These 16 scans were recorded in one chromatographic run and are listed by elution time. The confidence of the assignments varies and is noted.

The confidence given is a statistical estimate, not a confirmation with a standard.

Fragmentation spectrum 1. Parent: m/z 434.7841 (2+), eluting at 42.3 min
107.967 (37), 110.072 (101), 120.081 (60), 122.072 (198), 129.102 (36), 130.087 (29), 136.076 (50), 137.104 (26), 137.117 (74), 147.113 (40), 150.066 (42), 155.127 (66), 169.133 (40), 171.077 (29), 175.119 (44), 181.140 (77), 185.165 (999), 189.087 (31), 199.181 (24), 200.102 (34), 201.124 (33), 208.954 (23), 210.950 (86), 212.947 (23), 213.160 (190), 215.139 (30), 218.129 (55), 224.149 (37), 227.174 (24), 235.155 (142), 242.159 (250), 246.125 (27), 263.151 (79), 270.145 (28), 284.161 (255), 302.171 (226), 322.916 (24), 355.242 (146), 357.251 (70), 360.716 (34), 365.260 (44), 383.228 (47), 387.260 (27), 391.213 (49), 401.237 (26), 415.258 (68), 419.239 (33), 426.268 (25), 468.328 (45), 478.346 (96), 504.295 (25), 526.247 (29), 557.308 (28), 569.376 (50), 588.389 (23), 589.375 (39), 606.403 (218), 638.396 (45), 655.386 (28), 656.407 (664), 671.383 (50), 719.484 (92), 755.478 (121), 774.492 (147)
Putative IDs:
1) LVSTLISK[Label:13C(6)15N(2)] | 99%
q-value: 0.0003
Fragment assignments: a2 = 185.165 | y6 = 656.407 | int STL-H2O = 284.161 | y2 = 242.159 | int STL = 302.171 | b2 = 213.160 | y3 = 355.242 | y7 = 755.478 | y1-H2O = 137.117 | int STLI = 415.258 | y1 = 155.127 | y5 = 569.376 | b4-H2O = 383.228 | y4 = 468.328 | y6-H2O = 638.396 | y2-H2O = 224.149 | int IS = 201.124 | int ST = 189.087 | int TL = 215.139 | int ST-H2O = 171.077 | b4 = 401.237 | precursor-NH3 2+ = 426.268 | int LI = 227.174 | int LI-CO = 199.181

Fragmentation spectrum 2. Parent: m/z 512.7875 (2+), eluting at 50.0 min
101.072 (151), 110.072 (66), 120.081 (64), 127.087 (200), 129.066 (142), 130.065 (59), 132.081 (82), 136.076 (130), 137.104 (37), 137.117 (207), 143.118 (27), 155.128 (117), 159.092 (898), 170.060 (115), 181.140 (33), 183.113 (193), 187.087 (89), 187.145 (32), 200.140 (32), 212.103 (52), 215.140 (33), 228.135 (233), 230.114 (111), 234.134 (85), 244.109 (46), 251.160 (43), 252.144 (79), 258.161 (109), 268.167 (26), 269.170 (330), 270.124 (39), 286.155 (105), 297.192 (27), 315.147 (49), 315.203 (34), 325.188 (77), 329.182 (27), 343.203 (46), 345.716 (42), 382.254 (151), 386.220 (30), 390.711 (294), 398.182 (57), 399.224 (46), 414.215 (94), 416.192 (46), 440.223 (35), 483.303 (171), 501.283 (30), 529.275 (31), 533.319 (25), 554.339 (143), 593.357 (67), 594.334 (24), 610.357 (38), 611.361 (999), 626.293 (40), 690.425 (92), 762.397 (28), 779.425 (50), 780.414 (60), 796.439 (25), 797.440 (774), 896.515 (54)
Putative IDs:
1) GAVWGATLNK[Label:13C(6)15N(2)] | 99%
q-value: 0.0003
Fragment assignments: y6 = 611.361 | immonium W = 159.092 | y7 = 797.440 | y2 = 269.170 | y7-NH3 2+ = 390.711 | b3 = 228.135 | y1-H2O = 137.117 | y4 = 483.303 | a2 = 101.072 | y3 = 382.254 | y5 = 554.339 | b2 = 129.066 | y1 = 155.128 | int GAT = 230.114 | int VW-CO = 258.161 | int VW = 286.155 | b4 = 414.215 | y2-NH3 = 252.144 | y7-NH3 = 780.414 | y8 = 896.515 | int GAT-H2O = 212.103 | y7-H2O = 779.425 | int WGA = 315.147 | int WGAT = 416.192 | y7 2+ = 399.224 | int WG = 244.109 | y2-H2O = 251.160 | int TL = 215.140 | int TL-CO = 187.145 | a3 = 200.140 | a4 = 386.220 | int TLN = 329.182 | y6-NH3 = 594.334

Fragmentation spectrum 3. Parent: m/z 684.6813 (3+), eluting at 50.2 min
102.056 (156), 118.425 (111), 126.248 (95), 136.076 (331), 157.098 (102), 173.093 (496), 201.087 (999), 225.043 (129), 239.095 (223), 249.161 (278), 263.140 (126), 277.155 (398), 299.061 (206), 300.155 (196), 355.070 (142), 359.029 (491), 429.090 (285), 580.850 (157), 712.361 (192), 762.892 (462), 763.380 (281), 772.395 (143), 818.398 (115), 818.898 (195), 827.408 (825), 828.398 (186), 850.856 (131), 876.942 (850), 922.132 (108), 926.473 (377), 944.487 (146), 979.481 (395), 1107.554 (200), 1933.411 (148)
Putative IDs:
1) AEVVETTQVYTEEETR[Label:13C(6)]R[Label:13C(6)] | 90%
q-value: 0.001
Fragment assignments: b2 = 201.087 | y14 2+ = 876.942 | y13 2+ = 827.408 | a2 = 173.093 | y12 2+ = 762.892 | y15 2+ = 926.473 | immonium Y = 136.076 | b3 = 300.155 | y13-NH3 2+ = 818.898 | y11 2+ = 712.361 | immonium E = 102.056 | int VY = 263.140 | y13-H2O 2+ = 818.398

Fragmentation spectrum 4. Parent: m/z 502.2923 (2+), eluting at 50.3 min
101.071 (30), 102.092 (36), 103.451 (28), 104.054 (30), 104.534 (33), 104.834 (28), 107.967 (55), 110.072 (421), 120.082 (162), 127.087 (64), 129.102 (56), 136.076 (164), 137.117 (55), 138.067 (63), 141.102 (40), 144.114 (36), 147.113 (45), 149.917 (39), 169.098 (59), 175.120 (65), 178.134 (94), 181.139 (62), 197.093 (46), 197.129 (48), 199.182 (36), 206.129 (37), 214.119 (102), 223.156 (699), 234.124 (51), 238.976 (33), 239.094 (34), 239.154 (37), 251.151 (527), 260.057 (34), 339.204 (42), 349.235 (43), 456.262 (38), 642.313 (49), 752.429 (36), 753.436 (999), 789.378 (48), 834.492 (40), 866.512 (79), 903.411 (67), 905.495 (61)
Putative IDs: no peptide assigned

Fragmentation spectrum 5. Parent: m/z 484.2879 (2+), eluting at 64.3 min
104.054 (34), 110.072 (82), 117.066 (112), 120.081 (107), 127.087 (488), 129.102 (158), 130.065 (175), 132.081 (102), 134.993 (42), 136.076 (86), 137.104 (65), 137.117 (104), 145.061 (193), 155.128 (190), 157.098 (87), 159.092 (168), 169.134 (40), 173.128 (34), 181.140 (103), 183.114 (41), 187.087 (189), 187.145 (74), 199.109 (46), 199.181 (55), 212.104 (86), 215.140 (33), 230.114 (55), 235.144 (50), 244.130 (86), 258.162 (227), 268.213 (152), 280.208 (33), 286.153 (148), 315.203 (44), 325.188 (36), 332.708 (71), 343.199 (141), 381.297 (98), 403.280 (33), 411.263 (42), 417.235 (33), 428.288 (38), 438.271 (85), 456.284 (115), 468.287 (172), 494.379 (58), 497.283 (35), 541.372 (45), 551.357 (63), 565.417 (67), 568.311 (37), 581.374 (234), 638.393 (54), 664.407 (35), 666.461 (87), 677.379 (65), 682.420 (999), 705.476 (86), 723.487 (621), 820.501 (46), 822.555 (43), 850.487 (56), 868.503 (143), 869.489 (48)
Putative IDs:
1) VWTITSVR[Label:13C(6)] | 99%
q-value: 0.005
Fragment assignments: y6 = 682.420 | y5 = 581.374 | a2 = 258.162 | y4 = 468.287 | immonium W = 159.092 | b2 = 286.153 | y7 = 868.503 | y1 = 181.140 | y6-H2O 2+ = 332.708 | y7-H2O = 850.487 | y6-H2O = 664.407 | y2 = 280.208

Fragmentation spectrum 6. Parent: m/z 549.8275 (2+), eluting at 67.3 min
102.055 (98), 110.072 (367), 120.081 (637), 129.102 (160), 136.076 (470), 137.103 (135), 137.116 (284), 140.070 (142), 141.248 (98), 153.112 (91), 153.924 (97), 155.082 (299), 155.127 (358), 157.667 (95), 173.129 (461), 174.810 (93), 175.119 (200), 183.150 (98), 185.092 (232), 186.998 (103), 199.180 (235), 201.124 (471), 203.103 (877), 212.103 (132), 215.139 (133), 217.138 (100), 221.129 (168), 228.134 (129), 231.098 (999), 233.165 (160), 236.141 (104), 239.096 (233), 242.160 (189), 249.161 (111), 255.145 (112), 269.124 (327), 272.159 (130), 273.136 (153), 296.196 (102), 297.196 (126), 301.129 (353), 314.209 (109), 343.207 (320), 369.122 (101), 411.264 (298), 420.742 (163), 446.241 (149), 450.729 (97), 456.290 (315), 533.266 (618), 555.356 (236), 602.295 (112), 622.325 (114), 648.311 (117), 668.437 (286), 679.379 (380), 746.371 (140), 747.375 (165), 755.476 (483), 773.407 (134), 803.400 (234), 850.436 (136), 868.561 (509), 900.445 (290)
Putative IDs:
1) TEISLVLTSK[Label:13C(6)15N(2)] | 99%
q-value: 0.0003
Fragment assignments: b2 = 231.098 | a2 = 203.103 | y8 = 868.561 | y7 = 755.476 | y1 = 155.127 | y3 = 343.207 | y4 = 456.290 | y6 = 668.437 | y1-H2O = 137.116 | y5 = 555.356 | y2 = 242.160 | int ISL = 314.209 | int ISL-H2O = 296.196 | immonium E = 102.055

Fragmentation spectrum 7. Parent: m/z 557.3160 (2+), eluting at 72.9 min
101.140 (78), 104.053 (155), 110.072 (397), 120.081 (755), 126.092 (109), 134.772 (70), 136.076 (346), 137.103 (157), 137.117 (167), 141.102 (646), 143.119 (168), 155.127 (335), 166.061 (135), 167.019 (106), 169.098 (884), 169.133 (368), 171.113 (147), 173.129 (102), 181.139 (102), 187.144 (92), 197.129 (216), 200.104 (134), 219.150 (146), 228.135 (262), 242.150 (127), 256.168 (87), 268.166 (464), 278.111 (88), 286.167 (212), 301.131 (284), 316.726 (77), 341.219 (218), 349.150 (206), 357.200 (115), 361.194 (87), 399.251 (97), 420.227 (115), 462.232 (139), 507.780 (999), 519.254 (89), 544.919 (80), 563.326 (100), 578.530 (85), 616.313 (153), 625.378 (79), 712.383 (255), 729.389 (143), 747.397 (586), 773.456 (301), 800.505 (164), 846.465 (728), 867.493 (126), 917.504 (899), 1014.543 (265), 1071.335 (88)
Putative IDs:
1) VPAVANYIMK[Label:13C(6)15N(2)] | 99%
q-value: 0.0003
Fragment assignments: y9 2+ = 507.780 | y8 = 917.504 | int PA = 169.098 | y7 = 846.465 | int PA-CO = 141.102 | y6 = 747.397 | b3 = 268.166 | a2 = 169.133 | immonium Y = 136.076 | y1 = 155.127 | b2 = 197.129 | y2 = 286.167 | int ANY = 349.150 | int AV-CO = 143.119 | y1-H2O = 137.117 | immonium M = 104.053 | int PAVANY = 616.313 | int AV = 171.113 | int ANYI = 462.232 | int AVA = 242.150 | y3 = 399.251

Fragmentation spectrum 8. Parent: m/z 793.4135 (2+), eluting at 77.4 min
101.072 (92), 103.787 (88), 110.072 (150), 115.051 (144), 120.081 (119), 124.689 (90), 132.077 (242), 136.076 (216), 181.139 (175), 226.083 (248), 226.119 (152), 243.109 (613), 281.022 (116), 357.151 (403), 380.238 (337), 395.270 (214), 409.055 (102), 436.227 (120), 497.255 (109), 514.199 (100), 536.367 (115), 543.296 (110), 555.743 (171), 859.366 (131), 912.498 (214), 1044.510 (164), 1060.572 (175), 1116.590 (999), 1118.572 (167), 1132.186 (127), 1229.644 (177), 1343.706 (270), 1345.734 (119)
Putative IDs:
1) NQNIGFNNAAFITR[Label:13C(6)] | 90%
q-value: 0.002
Fragment assignments: y10 = 1116.590 | b2 = 243.109 | b3 = 357.151 | y12 = 1343.706 | b2-NH3 = 226.083 | y8 = 912.498 | y3 = 395.270 | y1 = 181.139 | immonium F = 120.081 | immonium Q = 101.072

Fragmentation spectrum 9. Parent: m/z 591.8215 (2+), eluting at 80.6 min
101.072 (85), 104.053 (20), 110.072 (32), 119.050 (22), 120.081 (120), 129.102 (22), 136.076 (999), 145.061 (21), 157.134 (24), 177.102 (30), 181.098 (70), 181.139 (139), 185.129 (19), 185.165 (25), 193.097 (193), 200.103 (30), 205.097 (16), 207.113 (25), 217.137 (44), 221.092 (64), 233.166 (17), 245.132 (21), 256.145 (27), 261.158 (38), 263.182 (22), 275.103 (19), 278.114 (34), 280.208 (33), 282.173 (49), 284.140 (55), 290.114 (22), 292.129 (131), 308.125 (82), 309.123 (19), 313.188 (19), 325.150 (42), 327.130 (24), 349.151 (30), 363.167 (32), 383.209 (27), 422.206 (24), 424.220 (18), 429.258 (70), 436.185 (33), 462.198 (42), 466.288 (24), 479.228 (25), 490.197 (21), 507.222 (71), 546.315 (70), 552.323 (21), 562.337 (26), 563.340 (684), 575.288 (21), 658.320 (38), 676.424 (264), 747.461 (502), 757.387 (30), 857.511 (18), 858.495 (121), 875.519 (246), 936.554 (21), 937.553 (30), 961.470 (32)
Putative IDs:
1) SGYQALPWVR[Label:13C(6)] | 99%
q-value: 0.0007
Fragment assignments: immonium Y = 136.076 | y4 = 563.340 | y6 = 747.461 | y5 = 676.424 | y7 = 875.519 | int GY-CO = 193.097 | y1 = 181.139 | int YQ = 292.129 | y7-NH3 = 858.495 | immonium Q = 101.072 | b3 = 308.125 | b5 = 507.222 | y4-NH3 = 546.315 | int GY = 221.092 | int PW = 284.140 | b4 = 436.185 | y2 = 280.208 | int YQA = 363.167 | int GYQ = 349.151 | int QA = 200.103 | int PWV = 383.209 | int PW-CO = 256.145 | a5 = 479.228 | y3 = 466.288 | int AL-CO = 157.134 | b3-H2O = 290.114 | y2-NH3 = 263.182 | b5-NH3 = 490.197 | b2 = 145.061 | int AL = 185.129 | int QAL = 313.188

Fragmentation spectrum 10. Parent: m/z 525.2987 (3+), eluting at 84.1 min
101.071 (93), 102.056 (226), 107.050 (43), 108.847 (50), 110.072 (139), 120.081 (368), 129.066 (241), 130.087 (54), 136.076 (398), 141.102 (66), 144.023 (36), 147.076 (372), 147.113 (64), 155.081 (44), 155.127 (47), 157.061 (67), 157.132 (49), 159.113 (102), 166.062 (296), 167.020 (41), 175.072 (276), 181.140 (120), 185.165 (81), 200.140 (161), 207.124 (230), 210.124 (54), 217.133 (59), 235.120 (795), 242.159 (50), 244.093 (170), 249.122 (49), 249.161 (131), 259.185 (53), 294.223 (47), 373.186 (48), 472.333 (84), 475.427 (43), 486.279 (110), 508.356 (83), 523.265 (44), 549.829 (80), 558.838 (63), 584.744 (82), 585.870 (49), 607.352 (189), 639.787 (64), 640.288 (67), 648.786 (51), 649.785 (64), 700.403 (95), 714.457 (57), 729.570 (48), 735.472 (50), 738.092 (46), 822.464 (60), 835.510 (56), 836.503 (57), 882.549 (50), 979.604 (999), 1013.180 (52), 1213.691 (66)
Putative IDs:
1) SSSVPHPFQVTLLR[Label:13C(6)] | 99%
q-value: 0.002
Fragment assignments: y8 = 979.604 | int PH = 235.120 | a2 = 147.076 | immonium F = 120.081 | b2 = 175.072 | int PH-CO = 207.124 | y10 2+ = 607.352 | b3-H2O = 244.093 | immonium H = 110.072 | y1 = 181.140 | y12 2+ = 700.403 | immonium Q = 101.071 | y4 = 508.356 | y9-H2O 2+ = 549.829 | b2-H2O = 157.061 | y10 = 1213.691 | y9 2+ = 558.838 | y7 = 882.549 | y6 = 735.472 | int PFQ = 373.186 | y2 = 294.223

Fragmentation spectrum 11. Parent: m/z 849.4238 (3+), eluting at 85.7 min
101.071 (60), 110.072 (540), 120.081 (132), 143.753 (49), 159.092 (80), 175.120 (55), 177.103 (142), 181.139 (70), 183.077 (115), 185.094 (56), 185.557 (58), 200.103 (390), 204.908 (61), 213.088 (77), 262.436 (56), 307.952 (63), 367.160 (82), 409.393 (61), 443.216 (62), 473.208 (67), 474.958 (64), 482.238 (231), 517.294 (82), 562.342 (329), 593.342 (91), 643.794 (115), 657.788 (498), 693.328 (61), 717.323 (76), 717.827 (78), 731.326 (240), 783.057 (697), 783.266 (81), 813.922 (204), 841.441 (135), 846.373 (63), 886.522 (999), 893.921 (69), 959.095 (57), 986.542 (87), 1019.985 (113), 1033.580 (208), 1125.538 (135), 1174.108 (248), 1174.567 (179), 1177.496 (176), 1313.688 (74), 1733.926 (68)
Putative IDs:
1) AQPPDYTFPSGSGAHFPQVPGGAVR[Label:13C(6)] | 90%
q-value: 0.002
Fragment assignments: y9 = 886.522 | y23 3+ = 783.057 | immonium H = 110.072 | b2 = 200.103 | y6 = 562.342 | y10 = 1033.580 | y17 2+ = 813.922 | b24-H2O 2+ = 1174.567 | y22 2+ = 1125.538 | immonium F = 120.081 | b2-NH3 = 183.077 | y10 2+ = 517.294 | int PD = 213.088 | y1 = 181.139 | immonium Q = 101.071

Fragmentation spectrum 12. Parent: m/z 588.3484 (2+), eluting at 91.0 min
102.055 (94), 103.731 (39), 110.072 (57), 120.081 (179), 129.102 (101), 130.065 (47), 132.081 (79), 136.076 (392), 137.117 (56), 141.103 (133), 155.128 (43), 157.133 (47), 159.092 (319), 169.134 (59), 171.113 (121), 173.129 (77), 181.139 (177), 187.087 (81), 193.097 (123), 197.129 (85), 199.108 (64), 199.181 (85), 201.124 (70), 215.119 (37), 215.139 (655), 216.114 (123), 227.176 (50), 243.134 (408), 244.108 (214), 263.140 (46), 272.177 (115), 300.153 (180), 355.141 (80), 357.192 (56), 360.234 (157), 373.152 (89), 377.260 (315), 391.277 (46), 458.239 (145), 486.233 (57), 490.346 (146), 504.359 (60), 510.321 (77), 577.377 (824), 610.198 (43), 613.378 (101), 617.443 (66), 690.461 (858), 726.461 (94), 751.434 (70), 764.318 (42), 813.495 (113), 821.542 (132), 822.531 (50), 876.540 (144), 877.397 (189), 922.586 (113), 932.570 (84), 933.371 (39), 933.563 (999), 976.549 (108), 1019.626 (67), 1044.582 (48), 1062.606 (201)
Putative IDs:
1) LEGWLSLPVR[Label:13C(6)] | 99%
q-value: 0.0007
Fragment assignments: y8 = 933.563 | y6 = 690.461 | y5 = 577.377 | a2 = 215.139 | b2 = 243.134 | immonium W = 159.092 | y3 = 377.260 | int GW = 244.108 | y9 = 1062.606 | b3 = 300.153 | y1 = 181.139 | y3-NH3 = 360.234 | y4 = 490.346 | a4 = 458.239 | y7 = 876.540 | int GW-CO = 216.114 | immonium E = 102.055 | int EGW = 373.152 | int PV = 197.129 | int EGW-H2O = 355.141 | int LS-CO = 173.129 | int LS = 201.124 | int PV-CO = 169.134 | b4 = 486.233 | int GWL = 357.192

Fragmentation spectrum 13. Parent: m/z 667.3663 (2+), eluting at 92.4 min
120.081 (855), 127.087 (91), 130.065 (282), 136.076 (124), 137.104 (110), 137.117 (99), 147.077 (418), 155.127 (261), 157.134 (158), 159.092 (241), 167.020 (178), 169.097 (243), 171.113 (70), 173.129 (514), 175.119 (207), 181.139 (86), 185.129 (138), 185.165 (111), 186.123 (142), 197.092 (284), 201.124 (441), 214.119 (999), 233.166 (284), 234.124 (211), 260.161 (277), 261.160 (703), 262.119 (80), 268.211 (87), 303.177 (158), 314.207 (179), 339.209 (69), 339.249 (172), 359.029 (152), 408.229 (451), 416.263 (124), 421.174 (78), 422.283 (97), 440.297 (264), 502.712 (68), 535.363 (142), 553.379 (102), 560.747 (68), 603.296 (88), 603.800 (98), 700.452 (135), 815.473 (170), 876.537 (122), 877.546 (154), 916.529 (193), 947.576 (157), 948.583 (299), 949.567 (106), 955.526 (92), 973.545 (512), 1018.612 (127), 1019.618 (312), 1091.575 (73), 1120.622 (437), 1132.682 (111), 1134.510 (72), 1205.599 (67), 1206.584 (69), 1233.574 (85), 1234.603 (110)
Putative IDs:
1) VNFGTDFLTAIK[Label:13C(6)15N(2)] | 99%
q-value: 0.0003
Fragment assignments: b2 = 214.119 | immonium F = 120.081 | y9 = 973.545 | y10 = 1120.622 | b2-NH3 = 197.092 | y4 = 440.297 | y1 = 155.127 | y8 = 916.529 | y3 = 339.249 | y7 = 815.473 | a2 = 186.123 | y6 = 700.452 | y5 = 553.379 | y1-H2O = 137.117 | y4-H2O = 422.283 | y9-H2O = 955.526 | y2 = 268.211 | int FGTD = 421.174

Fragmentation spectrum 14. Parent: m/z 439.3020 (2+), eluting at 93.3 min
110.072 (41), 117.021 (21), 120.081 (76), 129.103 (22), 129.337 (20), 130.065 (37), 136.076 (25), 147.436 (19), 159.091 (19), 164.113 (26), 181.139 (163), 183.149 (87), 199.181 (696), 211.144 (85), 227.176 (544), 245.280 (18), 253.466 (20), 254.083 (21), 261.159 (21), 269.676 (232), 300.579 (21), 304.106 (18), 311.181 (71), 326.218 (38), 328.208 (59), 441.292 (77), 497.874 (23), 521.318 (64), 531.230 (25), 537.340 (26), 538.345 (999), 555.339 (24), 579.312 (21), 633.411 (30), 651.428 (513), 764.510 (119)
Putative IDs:
1) LLLPLFR[Label:13C(6)] | 50%
2) ILLPLFR[Label:13C(6)] | 50%
Leucine and isoleucine cannot be told apart here.
Fragment assignments under the best match: y4 = 538.345 | a2 = 199.181 | b2 = 227.176 | y5 = 651.428 | y4 2+ = 269.676 | y1 = 181.139 | y6 = 764.510 | int LP-CO = 183.149 | int LP = 211.144 | y3 = 441.292 | immonium F = 120.081 | y2-NH3 = 311.181 | y4-NH3 = 521.318 | y2 = 328.208 | y5 2+ = 326.218 | y1-NH3 = 164.113 | int LF = 261.159

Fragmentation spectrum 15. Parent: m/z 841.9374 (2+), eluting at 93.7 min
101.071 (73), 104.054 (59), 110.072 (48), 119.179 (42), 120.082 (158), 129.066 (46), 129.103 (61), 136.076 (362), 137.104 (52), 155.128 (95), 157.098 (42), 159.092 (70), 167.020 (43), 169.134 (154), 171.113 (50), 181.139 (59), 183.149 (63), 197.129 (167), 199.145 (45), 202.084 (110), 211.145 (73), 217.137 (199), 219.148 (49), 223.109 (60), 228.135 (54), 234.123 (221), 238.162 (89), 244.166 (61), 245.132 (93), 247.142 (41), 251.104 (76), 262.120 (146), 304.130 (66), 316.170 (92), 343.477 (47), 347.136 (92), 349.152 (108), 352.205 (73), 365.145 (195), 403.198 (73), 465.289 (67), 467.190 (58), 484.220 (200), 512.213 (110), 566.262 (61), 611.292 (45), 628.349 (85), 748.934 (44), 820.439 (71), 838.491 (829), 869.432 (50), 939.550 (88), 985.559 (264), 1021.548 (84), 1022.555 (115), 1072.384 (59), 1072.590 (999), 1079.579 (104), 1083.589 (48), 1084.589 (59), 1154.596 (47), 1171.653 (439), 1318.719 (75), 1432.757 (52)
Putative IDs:
1) YSNFVSFPLYLNGR[Label:13C(6)] | 99%
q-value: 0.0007
Fragment assignments: y9 = 1072.590 | y7 = 838.491 | y10 = 1171.653 | immonium Y = 136.076 | y8 = 985.559 | int NF-CO = 234.123 | a4 = 484.220 | b3 = 365.145 | immonium F = 120.082 | int NF = 262.120 | int SN = 202.084 | b4 = 512.213 | int SNF = 349.152 | b3-H2O = 347.136 | y2 = 238.162 | y5 = 628.349 | b2 = 251.104 | y11 = 1318.719 | int PL = 211.145 | y3 = 352.205 | y4 = 465.289 | int PL-CO = 183.149 | a2 = 223.109 | y1 = 181.139 | int LN = 228.135 | y12 = 1432.757 | b5 = 611.292

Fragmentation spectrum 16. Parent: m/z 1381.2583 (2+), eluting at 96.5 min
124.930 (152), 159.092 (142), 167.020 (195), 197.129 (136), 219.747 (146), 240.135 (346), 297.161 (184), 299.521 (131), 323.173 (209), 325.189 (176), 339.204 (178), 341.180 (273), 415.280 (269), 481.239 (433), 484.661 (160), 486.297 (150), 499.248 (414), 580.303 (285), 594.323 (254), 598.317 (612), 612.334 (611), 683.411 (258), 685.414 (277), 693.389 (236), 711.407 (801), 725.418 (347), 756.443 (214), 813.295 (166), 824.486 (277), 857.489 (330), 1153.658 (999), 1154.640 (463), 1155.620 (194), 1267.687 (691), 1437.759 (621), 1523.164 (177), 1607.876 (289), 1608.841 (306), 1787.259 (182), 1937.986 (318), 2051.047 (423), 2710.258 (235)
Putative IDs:
1) VPAATSAIITNDGIGINPAQTAGNVFLK[Label:13C(6)15N(2)] | 90%
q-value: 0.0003
Fragment assignments: y11 = 1153.658 | b8 = 711.407 | y12 = 1267.687 | b7 = 598.317 | int PAATSA = 499.248 | int PAA = 240.135 | y8 = 857.489 | y19 = 1937.986 | b17 = 1608.841 | y16 = 1607.876 | b7-H2O = 580.303 | b9 = 824.486 | y6 = 685.414 | int PAAT = 341.180 | y3 = 415.280 | a8 = 683.411 | b8-H2O = 693.389 | y7 = 756.443 | b4 = 339.204 | int INP = 325.189 | b2 = 197.129

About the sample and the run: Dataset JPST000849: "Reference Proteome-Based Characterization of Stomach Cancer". The sample originates from Homo sapiens. The sample: strain: SNU-1; material: cells; health: stomach cancer; fraction: fraction 7. Enzymatic digestion was performed using trypsin. Instrument: Q Exactive (fragmentation by HCD).